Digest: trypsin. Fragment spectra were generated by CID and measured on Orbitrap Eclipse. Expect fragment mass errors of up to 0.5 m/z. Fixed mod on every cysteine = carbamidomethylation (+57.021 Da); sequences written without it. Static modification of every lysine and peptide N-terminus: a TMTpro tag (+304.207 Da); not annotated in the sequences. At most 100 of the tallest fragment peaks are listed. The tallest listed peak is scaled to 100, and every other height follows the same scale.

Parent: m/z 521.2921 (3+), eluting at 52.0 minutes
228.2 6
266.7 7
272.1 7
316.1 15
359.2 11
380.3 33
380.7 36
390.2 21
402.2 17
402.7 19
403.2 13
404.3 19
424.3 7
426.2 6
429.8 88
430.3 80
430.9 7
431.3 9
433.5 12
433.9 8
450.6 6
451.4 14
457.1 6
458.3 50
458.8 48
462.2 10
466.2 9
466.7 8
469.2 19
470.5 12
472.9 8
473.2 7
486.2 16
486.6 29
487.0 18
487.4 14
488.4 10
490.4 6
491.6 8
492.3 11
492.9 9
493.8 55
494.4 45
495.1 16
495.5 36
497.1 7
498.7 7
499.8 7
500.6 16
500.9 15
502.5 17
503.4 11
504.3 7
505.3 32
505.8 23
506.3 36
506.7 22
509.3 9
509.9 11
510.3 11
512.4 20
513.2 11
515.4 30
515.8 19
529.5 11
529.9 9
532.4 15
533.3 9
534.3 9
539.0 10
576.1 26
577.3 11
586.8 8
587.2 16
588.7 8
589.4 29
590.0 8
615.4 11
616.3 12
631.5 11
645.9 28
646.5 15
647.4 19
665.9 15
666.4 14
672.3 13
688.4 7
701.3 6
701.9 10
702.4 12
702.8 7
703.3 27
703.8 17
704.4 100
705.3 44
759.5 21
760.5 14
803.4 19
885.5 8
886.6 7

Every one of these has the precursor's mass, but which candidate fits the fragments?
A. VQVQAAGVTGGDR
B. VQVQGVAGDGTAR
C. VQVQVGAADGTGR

Choice C, VQVQVGAADGTGR. Matched b and y ions by option: 9 for A, 10 for B and 13 for C.

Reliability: near certain, 99%
Ions assigned: 390.2 = y4; 505.3 = y5 +D; 647.4 = y7 +AA; 704.4 = y8 +G; 803.4 = y9 +V; 402.2 = y9++; 466.2 = y10++ +Q; 515.8 = y11++ +V; 404.3 = b1 +V; 532.4 = b2 +Q; 631.5 = b3 +V; 759.5 = b4 +Q; 458.3 = b6++ +VG; 493.8 = b7++ +A; 529.5 = b8++ +A; 586.8 = b9++ +D; 615.4 = b10++ +G; 665.9 = b11++ +T; 705.3 = y8 M+1